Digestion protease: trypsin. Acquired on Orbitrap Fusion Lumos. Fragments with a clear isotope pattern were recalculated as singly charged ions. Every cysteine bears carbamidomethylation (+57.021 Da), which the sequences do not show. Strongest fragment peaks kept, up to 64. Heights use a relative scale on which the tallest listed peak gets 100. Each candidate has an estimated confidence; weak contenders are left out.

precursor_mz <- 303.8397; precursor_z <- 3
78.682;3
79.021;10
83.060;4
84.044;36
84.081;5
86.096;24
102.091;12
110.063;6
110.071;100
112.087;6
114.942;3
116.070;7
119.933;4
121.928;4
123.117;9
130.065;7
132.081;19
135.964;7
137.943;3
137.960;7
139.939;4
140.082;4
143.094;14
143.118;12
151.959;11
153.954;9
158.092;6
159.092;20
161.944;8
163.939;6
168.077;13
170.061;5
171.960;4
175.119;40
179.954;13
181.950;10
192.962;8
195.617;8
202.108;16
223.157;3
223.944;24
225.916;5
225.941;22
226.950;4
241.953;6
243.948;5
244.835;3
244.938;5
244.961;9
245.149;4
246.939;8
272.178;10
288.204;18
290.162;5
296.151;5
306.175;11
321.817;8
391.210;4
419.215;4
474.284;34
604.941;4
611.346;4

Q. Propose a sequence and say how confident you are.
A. {"QGLHWLR": "95%"}

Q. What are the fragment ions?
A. Imm-H = 110.071; y1 = 175.119; Imm-Q-17 = 84.044; y3 = 474.284; Imm-L/I = 86.096; Imm-W = 159.092; y2 = 288.204; b2-18 = 168.077; y4^2 = 306.175; a2 = 158.092; Imm-R-17 = 112.087; y4 = 611.346

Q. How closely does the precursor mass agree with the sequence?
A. Calculation gives m/z 303.8400, hence an error of -0.9 ppm.